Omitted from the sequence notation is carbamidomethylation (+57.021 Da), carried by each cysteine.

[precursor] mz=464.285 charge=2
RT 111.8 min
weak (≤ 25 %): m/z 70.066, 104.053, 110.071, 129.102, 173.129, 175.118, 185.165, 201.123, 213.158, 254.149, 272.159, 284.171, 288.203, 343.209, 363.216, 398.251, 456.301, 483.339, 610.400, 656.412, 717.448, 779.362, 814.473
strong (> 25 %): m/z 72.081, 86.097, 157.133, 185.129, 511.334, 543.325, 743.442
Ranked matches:
- LASLSLPAR - 99%
Molecular formula: C41H74N12O12 | Explained intensity: 64% | Precursor neutral mass: 926.555 Da | Order taken from the database: P7-A8
Fragment matches: 175.118: y1+, 343.209: y3+, 456.301: y4+, 543.325: y5+, 656.412: y6+, 743.442: y7+, 814.473: y8+, 185.129: b2+, 272.159: b3+, 363.216: y7-H2O++, 254.149: b3-H2O+, 157.133: a2+, 173.129: SL-CO internal, 201.123: SL internal, 70.066: imm. P, 86.097: imm. L/I

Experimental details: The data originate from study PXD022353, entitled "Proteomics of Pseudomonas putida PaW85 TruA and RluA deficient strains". Sampled organism(s): Pseudomonas putida KT2440. The sample: strain: PaW85 (KT2440 isogenic); material: whole cells; genotype: wild type; medium: M9 glucose + casamino acids; time: mid-log phase. Peptides were produced with trypsin as the protease. Tandem mass spectra were obtained on LTQ Orbitrap XL.